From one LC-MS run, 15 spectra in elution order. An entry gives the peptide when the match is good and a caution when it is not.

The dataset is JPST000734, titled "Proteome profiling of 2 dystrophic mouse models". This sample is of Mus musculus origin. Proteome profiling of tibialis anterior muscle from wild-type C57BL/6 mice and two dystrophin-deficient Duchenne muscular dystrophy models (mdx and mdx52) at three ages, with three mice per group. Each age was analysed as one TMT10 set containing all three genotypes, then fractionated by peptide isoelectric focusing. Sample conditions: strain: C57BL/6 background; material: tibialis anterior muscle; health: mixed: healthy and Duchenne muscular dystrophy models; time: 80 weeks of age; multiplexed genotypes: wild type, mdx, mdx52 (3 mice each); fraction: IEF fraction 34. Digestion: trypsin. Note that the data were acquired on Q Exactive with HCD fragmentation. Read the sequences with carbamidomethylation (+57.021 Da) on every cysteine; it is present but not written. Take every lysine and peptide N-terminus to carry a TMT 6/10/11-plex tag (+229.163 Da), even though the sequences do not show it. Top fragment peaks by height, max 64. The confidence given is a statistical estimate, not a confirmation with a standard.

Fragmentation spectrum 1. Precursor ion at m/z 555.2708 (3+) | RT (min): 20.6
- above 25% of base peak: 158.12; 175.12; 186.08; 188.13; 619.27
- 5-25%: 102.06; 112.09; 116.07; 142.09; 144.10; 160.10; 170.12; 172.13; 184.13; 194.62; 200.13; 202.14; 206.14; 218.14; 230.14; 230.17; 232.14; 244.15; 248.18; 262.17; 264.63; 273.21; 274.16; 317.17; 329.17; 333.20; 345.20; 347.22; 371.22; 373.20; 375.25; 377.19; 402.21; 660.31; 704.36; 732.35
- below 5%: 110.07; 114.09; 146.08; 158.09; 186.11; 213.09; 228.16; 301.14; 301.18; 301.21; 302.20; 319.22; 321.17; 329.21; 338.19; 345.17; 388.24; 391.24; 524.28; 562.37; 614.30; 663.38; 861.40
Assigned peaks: 175.12: y1, 388.24: y3, 194.62: y3^2, 402.21: y8^2, 660.31: y13^2, 345.20: b1, 619.27: b4, 732.35: b5, 861.40: b6, 158.09: y1-NH3, 371.22: y3-NH3, 186.11: y3-NH3^2, 614.30: y6-NH3, 704.36: a5, 102.06: imm E, 112.09: imm R-NH3, 230.17: cleaved tag
Interpretation: DGCGLETAAGN[+0.9840]GRR 50%

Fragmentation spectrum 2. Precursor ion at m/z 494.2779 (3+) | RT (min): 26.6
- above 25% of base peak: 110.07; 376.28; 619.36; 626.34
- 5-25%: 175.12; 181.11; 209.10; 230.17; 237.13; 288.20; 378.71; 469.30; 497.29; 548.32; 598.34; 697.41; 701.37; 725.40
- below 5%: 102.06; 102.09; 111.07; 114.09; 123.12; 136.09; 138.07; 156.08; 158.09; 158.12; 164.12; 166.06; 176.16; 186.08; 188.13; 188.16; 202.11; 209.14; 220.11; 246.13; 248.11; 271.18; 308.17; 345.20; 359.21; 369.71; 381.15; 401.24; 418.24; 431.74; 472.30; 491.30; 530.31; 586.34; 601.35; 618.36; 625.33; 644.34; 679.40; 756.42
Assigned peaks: 376.28: y1, 491.30: y2, 548.32: y3, 619.36: y4, 756.42: y5, 378.71: y5^2, 497.29: b3, 626.34: b4, 725.40: b5, 431.74: b6^2, 530.31: y3-H2O, 601.35: y4-H2O, 369.71: y5-H2O^2, 469.30: a3, 598.34: a4, 697.41: a5, 181.11: int(HA-CO), 209.10: int(HA), 209.14: int(VH-CO), 237.13: int(VH), 308.17: int(VHA), 381.15: int(HAGD), 102.06: imm E, 110.07: imm H, 230.17: cleaved tag
Interpretation: D[-18.0106]GIEVHAGDK 80%

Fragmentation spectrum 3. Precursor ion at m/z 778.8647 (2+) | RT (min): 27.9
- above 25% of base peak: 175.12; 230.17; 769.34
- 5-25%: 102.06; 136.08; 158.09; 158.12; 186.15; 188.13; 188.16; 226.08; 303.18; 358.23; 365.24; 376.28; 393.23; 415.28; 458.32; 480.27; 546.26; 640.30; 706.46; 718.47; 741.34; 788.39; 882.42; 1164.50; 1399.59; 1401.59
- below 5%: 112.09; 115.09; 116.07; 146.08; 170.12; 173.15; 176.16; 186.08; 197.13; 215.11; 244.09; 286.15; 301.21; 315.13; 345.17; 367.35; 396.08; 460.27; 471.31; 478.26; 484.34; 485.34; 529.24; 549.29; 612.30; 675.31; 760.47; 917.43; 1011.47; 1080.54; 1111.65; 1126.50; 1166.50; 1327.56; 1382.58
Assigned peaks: 175.12: y1, 303.18: y3, 546.26: y5, 675.31: y6, 788.39: y7, 917.43: y8, 1164.50: y10, 393.23: b1, 480.27: b2, 640.30: b3, 769.34: b4, 882.42: b5, 1011.47: b6, 158.09: y1-NH3, 215.11: y2-NH3, 286.15: y3-NH3, 529.24: y5-NH3, 365.24: a1, 612.30: a3, 741.34: a4, 315.13: int(NEA), 102.06: imm E, 112.09: imm R-NH3, 136.08: imm Y, 230.17: cleaved tag
Interpretation: YSCEIENEAGR 99%
Calculated mass: 1555.7140 Da; Share of listed intensity explained: 60%; Cleavages seen: 8 of 10; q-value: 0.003; Taxon: Mus musculus

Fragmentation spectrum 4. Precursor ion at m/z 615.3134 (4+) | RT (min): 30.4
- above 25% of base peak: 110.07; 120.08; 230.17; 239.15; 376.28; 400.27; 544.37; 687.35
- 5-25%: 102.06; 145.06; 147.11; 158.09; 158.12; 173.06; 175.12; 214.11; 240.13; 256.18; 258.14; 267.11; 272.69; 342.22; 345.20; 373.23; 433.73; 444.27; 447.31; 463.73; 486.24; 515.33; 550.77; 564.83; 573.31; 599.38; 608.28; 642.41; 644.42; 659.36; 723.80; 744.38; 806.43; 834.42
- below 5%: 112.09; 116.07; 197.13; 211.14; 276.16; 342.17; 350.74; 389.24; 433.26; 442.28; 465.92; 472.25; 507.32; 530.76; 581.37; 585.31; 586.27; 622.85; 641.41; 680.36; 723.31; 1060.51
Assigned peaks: 376.28: y1, 447.31: y2, 544.37: y3, 272.69: y3^2, 350.74: y4^2, 400.27: y5^2, 507.32: y7^2, 564.83: y8^2, 744.38: y11^2, 373.23: b1, 444.27: b2, 573.31: b3, 687.35: b4, 834.42: b5, 486.24: b6^2, 550.77: b7^2, 608.28: b8^2, 723.31: b10^2, 342.22: y4-NH3^2, 659.36: a4, 806.43: a5, 256.18: int(VR), 267.11: int(HE), 102.06: imm E, 110.07: imm H, 112.09: imm R-NH3, 120.08: imm F, 230.17: cleaved tag, 723.80: b10^2+i
Interpretation: E[+14.0157]AENFHEDDDVDVRPAK 90%
Calculated mass: 2457.2178 Da; Share of listed intensity explained: 68%; Cleavages seen: 15 of 16; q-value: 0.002; Taxon: Mus musculus

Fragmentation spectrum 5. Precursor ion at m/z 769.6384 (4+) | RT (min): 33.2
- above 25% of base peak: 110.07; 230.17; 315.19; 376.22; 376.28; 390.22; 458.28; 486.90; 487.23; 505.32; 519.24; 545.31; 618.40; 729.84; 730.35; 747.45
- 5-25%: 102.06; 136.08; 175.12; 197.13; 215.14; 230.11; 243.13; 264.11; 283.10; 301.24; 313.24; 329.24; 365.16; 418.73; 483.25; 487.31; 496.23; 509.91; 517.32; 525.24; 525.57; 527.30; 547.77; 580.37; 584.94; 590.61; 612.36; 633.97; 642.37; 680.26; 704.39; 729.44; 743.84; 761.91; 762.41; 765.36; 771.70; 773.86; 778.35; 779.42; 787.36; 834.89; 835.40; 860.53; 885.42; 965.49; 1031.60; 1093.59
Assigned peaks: 376.28: y1, 505.32: y2, 618.40: y3, 747.45: y4, 860.53: y5, 1031.60: y7, 329.24: b1, 458.28: b2, 545.31: b3, 642.37: b4, 779.42: b5, 390.22: b5^2, 418.73: b6^2, 965.49: b7, 483.25: b7^2, 547.77: b8^2, 743.84: b12^2, 496.23: b12^3, 787.36: b13^2, 525.24: b13^3, 487.31: y2-H2O, 729.44: y4-H2O, 527.30: b3-H2O, 778.35: b13-H2O^2, 834.89: b14-H2O^2, 885.42: b15-H2O^2, 301.24: a1, 517.32: a3, 197.13: int(LT-H2O), 215.14: int(LT), 230.11: int(TQ), 243.13: int(LE), 102.06: imm E, 110.07: imm H, 230.17: cleaved tag, 525.57: b13^3+i, 835.40: b14-H2O^2+i
Interpretation: VESPHGEETD[-18.0106]GHSLTQEGNLELEK 75% / VESPHGEET[-18.0106]DGHSLTQEGNLELEK 10%
Taxon: Mus musculus

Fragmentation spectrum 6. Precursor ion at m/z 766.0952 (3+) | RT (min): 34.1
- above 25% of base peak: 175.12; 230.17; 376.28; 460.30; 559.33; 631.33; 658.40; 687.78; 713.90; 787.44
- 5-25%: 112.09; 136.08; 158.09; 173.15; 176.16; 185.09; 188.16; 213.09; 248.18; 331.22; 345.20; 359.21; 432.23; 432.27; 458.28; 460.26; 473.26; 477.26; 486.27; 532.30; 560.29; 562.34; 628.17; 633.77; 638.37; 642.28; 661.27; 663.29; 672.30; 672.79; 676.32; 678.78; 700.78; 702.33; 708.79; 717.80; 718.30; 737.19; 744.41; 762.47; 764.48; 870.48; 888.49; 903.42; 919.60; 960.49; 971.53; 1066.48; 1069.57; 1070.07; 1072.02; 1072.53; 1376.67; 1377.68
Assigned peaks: 376.28: y1, 562.34: y3, 919.60: y4, 460.30: y4^2, 345.20: b1, 432.23: b2, 560.29: b3, 631.33: b4, 744.41: b5, 960.49: b7, 1376.67: b11, 559.33: y6-H2O^2, 532.30: a3, 230.17: cleaved tag, 1377.68: b11+i
Interpretation: DSQALSEVTTDKGEK at M+1 99%
Calculated mass: 2294.2574 Da; Share of listed intensity explained: 36%; Cleavages seen: 9 of 14; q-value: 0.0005; Taxon: Mus musculus

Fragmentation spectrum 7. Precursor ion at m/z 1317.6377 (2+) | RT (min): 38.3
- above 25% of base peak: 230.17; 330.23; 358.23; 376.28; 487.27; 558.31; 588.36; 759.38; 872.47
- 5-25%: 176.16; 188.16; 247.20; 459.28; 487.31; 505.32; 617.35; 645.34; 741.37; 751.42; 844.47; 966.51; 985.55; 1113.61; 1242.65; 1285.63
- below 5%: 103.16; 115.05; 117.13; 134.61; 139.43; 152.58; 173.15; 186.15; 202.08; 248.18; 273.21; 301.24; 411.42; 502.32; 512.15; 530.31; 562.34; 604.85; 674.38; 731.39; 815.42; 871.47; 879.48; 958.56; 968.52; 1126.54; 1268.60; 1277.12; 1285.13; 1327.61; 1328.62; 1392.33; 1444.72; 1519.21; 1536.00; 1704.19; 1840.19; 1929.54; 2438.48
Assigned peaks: 376.28: y1, 505.32: y2, 815.42: y4, 358.23: b1, 487.27: b2, 558.31: b3, 645.34: b4, 759.38: b5, 872.47: b6, 985.55: b7, 1113.61: b8, 1242.65: b9, 487.31: y2-H2O, 588.36: y3-CH4SO, 751.42: y4-CH4SO, 879.48: y5-CH4SO, 966.51: y6-CH4SO, 1126.54: y7-CH4SO, 741.37: b5-H2O, 968.52: b7-NH3, 330.23: a1, 459.28: a2, 530.31: a3, 617.35: a4, 731.39: a5, 844.47: a6, 202.08: int(SN), 230.17: cleaved tag
Interpretation: QEASNLLQESNCSQYM[+15.9949]EK at M+1 98%
Calculated mass: 2632.2515 Da; Share of listed intensity explained: 83%; Cleavages seen: 12 of 17; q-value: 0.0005; Taxon: Mus musculus

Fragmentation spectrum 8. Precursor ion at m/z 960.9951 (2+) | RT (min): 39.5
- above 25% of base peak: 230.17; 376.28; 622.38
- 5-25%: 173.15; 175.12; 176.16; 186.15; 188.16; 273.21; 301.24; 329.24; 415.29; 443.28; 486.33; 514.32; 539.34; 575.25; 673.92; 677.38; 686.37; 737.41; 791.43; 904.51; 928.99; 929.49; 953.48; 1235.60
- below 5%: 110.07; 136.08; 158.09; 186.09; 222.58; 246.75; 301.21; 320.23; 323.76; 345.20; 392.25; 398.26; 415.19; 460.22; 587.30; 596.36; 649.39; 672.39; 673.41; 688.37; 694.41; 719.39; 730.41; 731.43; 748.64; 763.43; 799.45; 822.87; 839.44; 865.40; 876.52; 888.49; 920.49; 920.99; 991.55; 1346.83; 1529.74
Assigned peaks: 376.28: y1, 539.34: y2, 686.37: y3, 329.24: b1, 443.28: b2, 514.32: b3, 677.38: b4, 791.43: b5, 904.51: b6, 991.55: b7, 1235.60: b9, 622.38: y3-CH4SO, 737.41: y4-CH4SO, 953.48: y6-CH4SO, 301.24: a1, 415.29: a2, 486.33: a3, 649.39: a4, 763.43: a5, 876.52: a6, 928.99: prec-CH4SO^2, 136.08: imm Y, 230.17: cleaved tag, 929.49: prec-CH4SO^2+i
Interpretation: VNAYNISEN[+0.9840]M[+15.9949]YK 90%
Calculated mass: 1919.9705 Da; Share of listed intensity explained: 79%; Cleavages seen: 10 of 11; Taxon: Mus musculus

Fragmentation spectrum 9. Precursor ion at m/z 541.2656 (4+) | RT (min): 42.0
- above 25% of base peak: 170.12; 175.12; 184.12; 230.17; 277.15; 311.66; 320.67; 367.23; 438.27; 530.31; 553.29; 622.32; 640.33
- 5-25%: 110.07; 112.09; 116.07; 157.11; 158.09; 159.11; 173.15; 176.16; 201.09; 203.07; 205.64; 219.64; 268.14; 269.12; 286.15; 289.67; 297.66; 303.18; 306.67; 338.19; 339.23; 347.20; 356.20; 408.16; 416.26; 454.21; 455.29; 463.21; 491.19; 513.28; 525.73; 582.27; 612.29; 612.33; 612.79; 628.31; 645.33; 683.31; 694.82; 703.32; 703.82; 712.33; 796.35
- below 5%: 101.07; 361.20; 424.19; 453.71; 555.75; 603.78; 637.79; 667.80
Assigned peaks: no ion series assigned
Interpretation: no reliable match

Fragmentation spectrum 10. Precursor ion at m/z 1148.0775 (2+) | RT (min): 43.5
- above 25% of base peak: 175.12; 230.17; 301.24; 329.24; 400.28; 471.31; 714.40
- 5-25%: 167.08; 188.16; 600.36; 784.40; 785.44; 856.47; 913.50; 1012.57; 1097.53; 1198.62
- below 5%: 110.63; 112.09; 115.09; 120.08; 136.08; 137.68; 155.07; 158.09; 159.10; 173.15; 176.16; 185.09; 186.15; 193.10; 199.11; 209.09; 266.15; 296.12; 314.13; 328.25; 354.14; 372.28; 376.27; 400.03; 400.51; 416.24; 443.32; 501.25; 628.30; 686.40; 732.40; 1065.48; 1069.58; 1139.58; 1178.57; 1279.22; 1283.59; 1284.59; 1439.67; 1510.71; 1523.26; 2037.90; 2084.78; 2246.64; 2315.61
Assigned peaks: 175.12: y1, 784.40: y6, 1097.53: y9, 1283.59: y11, 1439.67: y13, 1510.71: y14, 329.24: b1, 400.28: b2, 471.31: b3, 600.36: b4, 714.40: b5, 785.44: b6, 856.47: b7, 913.50: b8, 1012.57: b9, 1069.58: b10, 1198.62: b11, 158.09: y1-NH3, 301.24: a1, 372.28: a2, 443.32: a3, 686.40: a5, 167.08: int(PS-H2O), 185.09: int(PS), 296.12: int(EPS-H2O), 314.13: int(EPS), 112.09: imm R-NH3, 120.08: imm F, 136.08: imm Y, 230.17: cleaved tag, 1284.59: y11+i
Interpretation: VAAENAAGVGEPSEP[+15.9949]SVFYR 35%

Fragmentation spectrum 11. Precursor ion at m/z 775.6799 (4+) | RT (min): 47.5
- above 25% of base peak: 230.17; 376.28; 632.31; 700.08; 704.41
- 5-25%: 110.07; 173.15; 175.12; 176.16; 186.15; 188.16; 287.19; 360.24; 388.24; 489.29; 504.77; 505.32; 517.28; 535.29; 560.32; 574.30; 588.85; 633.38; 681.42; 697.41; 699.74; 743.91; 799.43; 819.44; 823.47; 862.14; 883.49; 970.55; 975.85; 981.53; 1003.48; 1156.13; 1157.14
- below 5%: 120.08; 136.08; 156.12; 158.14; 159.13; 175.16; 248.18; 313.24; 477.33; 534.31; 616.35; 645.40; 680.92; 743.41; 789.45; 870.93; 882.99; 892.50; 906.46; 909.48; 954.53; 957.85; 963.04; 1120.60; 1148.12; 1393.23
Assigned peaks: 376.28: y1, 505.32: y2, 633.38: y3, 704.41: y4, 819.44: y5, 588.85: y6^2, 645.40: y7^2, 680.92: y8^2, 699.74: y12^3, 823.47: y15^3, 287.19: b1, 388.24: b2, 517.28: b3, 632.31: b4, 1003.48: b7, 799.43: b15^3, 616.35: y3-NH3, 360.24: a2, 489.29: a3, 136.08: imm Y, 230.17: cleaved tag, 681.42: y8^2+i, 700.08: y12^3+i
Interpretation: GTEDE[+14.0157]LDKYSEALKDAQEK 70% / GTEDELD[+14.0157]KYSEALKDAQEK 15%

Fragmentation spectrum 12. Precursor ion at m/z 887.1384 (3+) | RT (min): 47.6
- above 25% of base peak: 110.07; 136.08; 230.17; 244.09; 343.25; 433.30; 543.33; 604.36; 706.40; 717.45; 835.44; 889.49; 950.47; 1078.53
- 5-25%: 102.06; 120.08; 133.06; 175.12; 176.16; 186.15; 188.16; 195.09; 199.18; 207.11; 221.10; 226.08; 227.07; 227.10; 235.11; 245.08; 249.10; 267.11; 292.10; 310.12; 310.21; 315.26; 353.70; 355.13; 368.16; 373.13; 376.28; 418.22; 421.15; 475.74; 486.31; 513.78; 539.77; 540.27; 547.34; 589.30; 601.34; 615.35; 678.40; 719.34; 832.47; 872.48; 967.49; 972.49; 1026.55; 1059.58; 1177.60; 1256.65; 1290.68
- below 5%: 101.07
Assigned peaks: 376.28: y1, 433.30: y2, 547.34: y3, 604.36: y4, 717.45: y5, 832.47: y6, 889.49: y7, 1026.55: y8, 513.78: y8^2, 1256.65: y10, 343.25: b1, 486.31: b2, 543.33: b3, 706.40: b4, 835.44: b5, 950.47: b6, 1078.53: b7, 1177.60: b8, 1290.68: b9, 872.48: y7-NH3, 315.26: a1, 678.40: a4, 195.09: int(HG), 227.07: int(ED-H2O), 244.09: int(DQ), 245.08: int(ED), 249.10: int(EH-H2O), 267.11: int(EH), 310.12: int(HGD), 355.13: int(EDQ-H2O), 368.16: int(TEH), 373.13: int(EDQ), 101.07: imm Q, 102.06: imm E, 110.07: imm H, 136.08: imm Y, 230.17: cleaved tag
Interpretation: IE[+14.0157]GYEDQVLITEHGDLGNGK 90%
Calculated mass: 2658.3907 Da; Share of listed intensity explained: 83%; Cleavages seen: 18 of 19; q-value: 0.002; Taxon: Mus musculus

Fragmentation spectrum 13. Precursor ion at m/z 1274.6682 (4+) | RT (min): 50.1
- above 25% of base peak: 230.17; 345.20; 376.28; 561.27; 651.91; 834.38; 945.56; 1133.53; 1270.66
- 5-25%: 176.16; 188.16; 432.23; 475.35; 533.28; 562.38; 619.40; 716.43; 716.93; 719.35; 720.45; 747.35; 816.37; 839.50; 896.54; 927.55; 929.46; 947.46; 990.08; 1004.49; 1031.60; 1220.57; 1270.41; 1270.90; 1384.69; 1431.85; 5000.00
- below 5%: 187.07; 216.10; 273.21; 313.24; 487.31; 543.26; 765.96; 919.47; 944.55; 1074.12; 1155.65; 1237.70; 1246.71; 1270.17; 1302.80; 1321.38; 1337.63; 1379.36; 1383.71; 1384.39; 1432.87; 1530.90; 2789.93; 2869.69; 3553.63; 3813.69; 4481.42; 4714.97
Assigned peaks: 376.28: y1, 475.35: y2, 562.38: y3, 619.40: y4, 720.45: y5, 945.56: y7, 1302.80: y8, 651.91: y8^2, 1431.85: y9, 716.43: y9^2, 765.96: y10^2, 839.50: y11^2, 990.08: y14^2, 1246.71: y19^2, 1321.38: y31^3, 345.20: b1, 432.23: b2, 561.27: b3, 747.35: b4, 834.38: b5, 947.46: b6, 1004.49: b7, 1133.53: b8, 1220.57: b9, 1337.63: b21^2, 927.55: y7-H2O, 1237.70: y19-H2O^2, 543.26: b3-H2O, 816.37: b5-H2O, 929.46: b6-H2O, 533.28: a3, 719.35: a4, 919.47: a6, 1270.17: prec-NH3^4, 187.07: int(GE), 216.10: int(SQ), 487.31: int(EK), 230.17: cleaved tag, 716.93: y9^2+i, 1270.41: prec-NH3^4+i, 1270.66: prec-NH3^4+2i, 1270.90: prec-NH3^4+3i
Interpretation: DSEWSLGESPAGGEEQDKQNANSQLSTLFVEKPQTGSVK at M+1 98%
Calculated mass: 5093.6241 Da; Share of listed intensity explained: 86%; Cleavages seen: 22 of 38; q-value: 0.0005; Taxon: Mus musculus

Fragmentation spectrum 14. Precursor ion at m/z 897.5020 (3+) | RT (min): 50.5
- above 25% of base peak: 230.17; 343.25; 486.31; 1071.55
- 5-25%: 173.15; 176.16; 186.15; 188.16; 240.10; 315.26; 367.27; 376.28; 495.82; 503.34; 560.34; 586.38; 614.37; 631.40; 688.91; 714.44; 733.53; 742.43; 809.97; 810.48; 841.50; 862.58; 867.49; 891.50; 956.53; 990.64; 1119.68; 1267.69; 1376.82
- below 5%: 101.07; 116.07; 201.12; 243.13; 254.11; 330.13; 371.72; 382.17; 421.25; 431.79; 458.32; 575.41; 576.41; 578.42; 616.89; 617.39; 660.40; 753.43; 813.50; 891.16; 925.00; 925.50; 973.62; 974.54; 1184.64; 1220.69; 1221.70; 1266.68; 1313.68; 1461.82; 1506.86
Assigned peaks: 376.28: y1, 862.58: y3, 431.79: y3^2, 990.64: y4, 495.82: y4^2, 1119.68: y5, 560.34: y5^2, 616.89: y6^2, 891.50: prec-H2O^3, 101.07: imm Q, 230.17: cleaved tag
Interpretation: EM[+15.9949]HVHHLESLLEQKEK 55%

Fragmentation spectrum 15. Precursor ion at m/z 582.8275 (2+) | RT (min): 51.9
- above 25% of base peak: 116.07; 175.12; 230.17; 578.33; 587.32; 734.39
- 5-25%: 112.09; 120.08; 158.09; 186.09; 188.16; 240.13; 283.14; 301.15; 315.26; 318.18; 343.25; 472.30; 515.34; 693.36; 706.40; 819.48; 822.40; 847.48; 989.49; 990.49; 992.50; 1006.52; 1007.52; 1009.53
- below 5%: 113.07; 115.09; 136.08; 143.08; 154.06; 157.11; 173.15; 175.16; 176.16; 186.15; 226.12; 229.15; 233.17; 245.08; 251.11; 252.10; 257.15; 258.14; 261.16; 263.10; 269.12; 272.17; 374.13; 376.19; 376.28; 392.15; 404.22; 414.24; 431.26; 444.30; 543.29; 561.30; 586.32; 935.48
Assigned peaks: 175.12: y1, 318.18: y2, 431.26: y3, 578.33: y4, 693.36: y5, 822.40: y6, 343.25: b1, 472.30: b2, 587.32: b3, 734.39: b4, 847.48: b5, 157.11: y1-H2O, 158.09: y1-NH3, 301.15: y2-NH3, 414.24: y3-NH3, 561.30: y4-NH3, 315.26: a1, 444.30: a2, 706.40: a4, 819.48: a5, 229.15: int(LE[+14.0157]-CO), 233.17: int(FL-CO), 245.08: int(ED), 257.15: int(LE[+14.0157]), 261.16: int(FL), 263.10: int(DF), 374.13: int(EDF-H2O), 376.19: int(DFL), 392.15: int(EDF), 404.22: int(FLE[+14.0157]), 112.09: imm R-NH3, 120.08: imm F, 230.17: cleaved tag
Interpretation: IEDFLE[+14.0157]R 90%
Calculated mass: 1163.6389 Da; Share of listed intensity explained: 75%; Cleavages seen: 6 of 6; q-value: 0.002; Taxon: Mus musculus